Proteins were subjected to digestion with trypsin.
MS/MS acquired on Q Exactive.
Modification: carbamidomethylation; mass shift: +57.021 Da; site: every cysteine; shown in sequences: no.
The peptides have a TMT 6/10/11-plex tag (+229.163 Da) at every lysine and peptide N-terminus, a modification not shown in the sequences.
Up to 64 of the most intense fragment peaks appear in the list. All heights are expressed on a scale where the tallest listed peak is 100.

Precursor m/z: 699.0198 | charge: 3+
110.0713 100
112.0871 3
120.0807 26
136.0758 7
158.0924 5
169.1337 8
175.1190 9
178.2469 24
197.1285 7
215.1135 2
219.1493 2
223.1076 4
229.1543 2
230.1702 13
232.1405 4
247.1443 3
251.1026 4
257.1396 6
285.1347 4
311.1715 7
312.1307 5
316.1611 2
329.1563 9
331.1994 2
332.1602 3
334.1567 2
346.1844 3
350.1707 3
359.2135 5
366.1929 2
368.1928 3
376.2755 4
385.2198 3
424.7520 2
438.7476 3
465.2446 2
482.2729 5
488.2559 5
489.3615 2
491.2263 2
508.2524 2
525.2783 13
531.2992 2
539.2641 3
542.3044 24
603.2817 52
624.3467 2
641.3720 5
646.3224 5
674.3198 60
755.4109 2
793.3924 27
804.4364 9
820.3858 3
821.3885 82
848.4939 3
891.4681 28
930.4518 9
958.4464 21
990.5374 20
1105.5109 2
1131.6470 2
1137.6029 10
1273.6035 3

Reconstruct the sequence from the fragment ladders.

Precursor (3+) at m/z 699.0198: neutral mass 2094.038 Da.

The y series goes from the C-terminus, and its starting value is water plus a proton (19.018):
y1 175.1190: +156.1012 = R
y2 232.1405: +57.0215 = G
y3 346.1844: +114.0439 = N
y5 542.3044: +196.1200 = a gap consistent with P + V
y6 641.3720: +99.0676 = V
y7 804.4364: +163.0644 = Y
y8 891.4681: +87.0317 = S
y9 990.5374: +99.0693 = V
y10 1137.6029: +147.0655 = F
Delta mass, final y ion to intact peptide (MH+): 957.44 = a stretch that the mass alone does not identify

The b series goes from the N-terminus, and its starting value is a proton (1.007):
b1 359.2135: +358.2062 = E with the terminal +229.16
b2 488.2559: +129.0424 = E
b3 603.2817: +115.0258 = D
b4 674.3198: +71.0381 = A
b5 821.3885: +147.0687 = F
b6 958.4464: +137.0579 = H
b7 1105.5109: +147.0645 = F

Result: EEDAFHFVSYV(196.1200 Da)NGR, incomplete where a mass is shown.

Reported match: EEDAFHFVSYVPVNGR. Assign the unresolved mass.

PV accounts for the 196.1200 gap (calc. 196.121).
Peptide mass: 2094.037 Da (calculated).

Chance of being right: 0.99
Fragment annotation:
  110.07 imm. H
  112.09 imm. R-NH3
  120.08 imm. F
  136.08 imm. Y
  158.09 y1-NH3
  169.13 internal VP-CO
  175.12 y1
  197.13 internal VP
  215.11 y2-NH3
  219.15 internal FV-CO
  223.11 internal SY-CO
  230.17 tag ion
  232.14 y2
  247.14 internal FV
  251.10 internal SY
  257.14 internal FH-CO
  285.13 internal FH
  311.17 internal PVN
  329.16 y3-NH3
  332.16 internal VSY-H2O
  346.18 y3
  350.17 internal VSY
  359.21 b1
  368.19 internal PVNG
  488.26 b2
  525.28 y5-NH3
  542.30 y5
  603.28 b3
  624.35 y6-NH3
  641.37 y6
  646.32 a4
  674.32 b4
  793.39 a5
  804.44 y7
  821.39 b5
  891.47 y8
  930.45 a6
  958.45 b6
  990.54 y9
  1105.51 b7
  1137.60 y10
  1273.60 b9-H2O